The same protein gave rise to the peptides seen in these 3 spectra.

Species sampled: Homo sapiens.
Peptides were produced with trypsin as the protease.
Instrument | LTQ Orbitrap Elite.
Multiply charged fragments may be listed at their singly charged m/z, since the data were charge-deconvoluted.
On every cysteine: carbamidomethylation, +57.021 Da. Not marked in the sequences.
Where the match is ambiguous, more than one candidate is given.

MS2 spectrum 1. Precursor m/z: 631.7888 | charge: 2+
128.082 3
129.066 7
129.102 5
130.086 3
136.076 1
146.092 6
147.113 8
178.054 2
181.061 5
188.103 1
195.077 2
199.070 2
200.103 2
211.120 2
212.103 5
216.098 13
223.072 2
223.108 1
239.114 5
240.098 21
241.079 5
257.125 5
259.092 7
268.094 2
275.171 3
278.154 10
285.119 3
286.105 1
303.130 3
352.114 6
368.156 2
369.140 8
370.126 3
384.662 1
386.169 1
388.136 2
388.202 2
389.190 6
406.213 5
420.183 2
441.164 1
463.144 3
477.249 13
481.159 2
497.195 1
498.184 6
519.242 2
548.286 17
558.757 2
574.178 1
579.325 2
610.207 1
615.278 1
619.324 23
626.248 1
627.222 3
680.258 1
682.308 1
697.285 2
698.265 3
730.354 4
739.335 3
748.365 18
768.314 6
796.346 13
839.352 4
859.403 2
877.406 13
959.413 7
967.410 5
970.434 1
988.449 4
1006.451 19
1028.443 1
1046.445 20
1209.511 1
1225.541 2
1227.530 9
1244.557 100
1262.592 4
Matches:
#1 QQEEEAAAQMK (prob. 0.99)
Ion assignments: 129.102 = y1-18, 130.086 = y1-17, 147.113 = y1, 200.103 = int. AQ, 239.114 = b2-18, 240.098 = b2-17, 257.125 = b2, 259.092 = int. EE, 278.154 = y2, 368.156 = b3-18, 369.140 = b3-17, 370.126 = int. EEE-18, 386.169 = b3, 388.136 = int. EEE, 388.202 = y3-18, 406.213 = y3, 477.249 = y4, 497.195 = b4-18, 498.184 = b4-17, 548.286 = y5, 558.757 = y10-18(2+), 619.324 = y6, 626.248 = b5-18, 627.222 = b5-17, 697.285 = b6-18, 698.265 = b6-17, 730.354 = y7-18, 748.365 = y7, 768.314 = b7-18, 839.352 = b8-18, 859.403 = y8-18, 877.406 = y8, 967.410 = b9-18, 988.449 = y9-18, 1006.451 = y9

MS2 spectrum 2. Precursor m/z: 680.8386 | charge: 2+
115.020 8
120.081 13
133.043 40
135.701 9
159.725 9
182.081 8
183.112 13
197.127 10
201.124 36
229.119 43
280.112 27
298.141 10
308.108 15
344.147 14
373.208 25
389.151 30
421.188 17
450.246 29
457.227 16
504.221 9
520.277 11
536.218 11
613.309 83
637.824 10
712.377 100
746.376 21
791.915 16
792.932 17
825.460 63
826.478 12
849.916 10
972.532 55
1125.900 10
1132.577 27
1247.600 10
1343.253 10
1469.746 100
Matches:
#1 LDCFLVYFQR (prob. 0.99)
Ion assignments: 120.081 = imm. F, 133.043 = imm. C(cam), 201.124 = a2, 229.119 = b2, 280.112 = int. CF-28, 308.108 = int. CF, 389.151 = b3, 421.188 = int. CFL, 450.246 = y3, 536.218 = b4, 613.309 = y4, 712.377 = y5, 825.460 = y6, 972.532 = y7, 1132.577 = y8, 1247.600 = y9

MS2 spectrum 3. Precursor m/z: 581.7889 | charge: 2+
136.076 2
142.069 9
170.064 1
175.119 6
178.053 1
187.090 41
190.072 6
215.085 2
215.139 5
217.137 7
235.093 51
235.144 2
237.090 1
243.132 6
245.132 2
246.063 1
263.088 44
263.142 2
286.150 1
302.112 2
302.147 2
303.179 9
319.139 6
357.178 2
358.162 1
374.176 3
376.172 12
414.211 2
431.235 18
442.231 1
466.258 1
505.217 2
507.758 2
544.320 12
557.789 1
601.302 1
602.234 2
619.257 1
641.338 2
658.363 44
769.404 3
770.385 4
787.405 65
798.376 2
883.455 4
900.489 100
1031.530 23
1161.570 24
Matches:
#1 MMLENLQQR (prob. 0.99)
Ion assignments: 175.119 = y1, 215.139 = int. LE-28, 217.137 = int. ML-28, 235.093 = a2, 243.132 = int. LE, 245.132 = int. ML, 263.088 = b2, 286.150 = y2-17, 303.179 = y2, 357.178 = int. LEN, 358.162 = b3-18, 374.176 = int. MLE, 376.172 = b3, 414.211 = y3-17, 431.235 = y3, 442.231 = y7-17(2+), 505.217 = b4, 507.758 = y8-17(2+), 544.320 = y4, 602.234 = b5-17, 619.257 = b5, 641.338 = y5-17, 658.363 = y5, 770.385 = y6-17, 787.405 = y6, 883.455 = y7-17, 900.489 = y7, 1031.530 = y8

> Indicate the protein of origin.
Regulator of nonsense transcripts 2 (UPF2, Q9HAU5).

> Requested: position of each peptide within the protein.
QQEEEAAAQMK (112-122), LDCFLVYFQR (942-951), MMLENLQQR (1120-1128).

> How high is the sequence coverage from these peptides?
Of the 1272 residues in the protein, the peptides cover 30, or 2%.